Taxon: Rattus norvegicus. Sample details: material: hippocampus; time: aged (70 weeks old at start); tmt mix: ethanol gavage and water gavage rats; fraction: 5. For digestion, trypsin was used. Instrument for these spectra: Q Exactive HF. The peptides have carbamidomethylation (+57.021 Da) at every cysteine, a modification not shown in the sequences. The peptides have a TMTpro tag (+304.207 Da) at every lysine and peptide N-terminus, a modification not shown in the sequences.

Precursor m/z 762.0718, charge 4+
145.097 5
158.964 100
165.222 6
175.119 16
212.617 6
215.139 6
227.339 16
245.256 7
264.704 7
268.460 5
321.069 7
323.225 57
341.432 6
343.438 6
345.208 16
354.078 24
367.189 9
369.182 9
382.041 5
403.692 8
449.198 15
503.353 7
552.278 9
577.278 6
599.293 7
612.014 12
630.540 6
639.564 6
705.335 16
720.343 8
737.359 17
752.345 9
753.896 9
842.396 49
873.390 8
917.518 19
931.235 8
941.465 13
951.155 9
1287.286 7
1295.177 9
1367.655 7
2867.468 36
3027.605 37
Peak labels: [(175.119, "y1"), (577.278, "y4"), (705.335, "y5"), (842.396, "y6"), (941.465, "y7"), (599.293, "y9^2+"), (552.278, "b2"), (737.359, "b4"), (1367.655, "y11-CH4SO")]
Putative IDs: {"CSANCCEDNQASM(ox)QQVHQCIER": 0.90}
Modifications: oxidation on M13 | Molecular formula: C110[13C]7H190N38[15N]2O45S5 | Precursor error: -0.2 ppm | Matched intensity: 22% | Bonds covered: 8 of 21 | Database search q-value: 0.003 | Source protein: Protein FAM136A (Fam136a, B0BN94) | Organism: Rattus norvegicus | Precursor neutral mass: 3044.258 Da | Order not fixed by the main ion series: C1-S2, A3-N4, C5-M13, C19-E21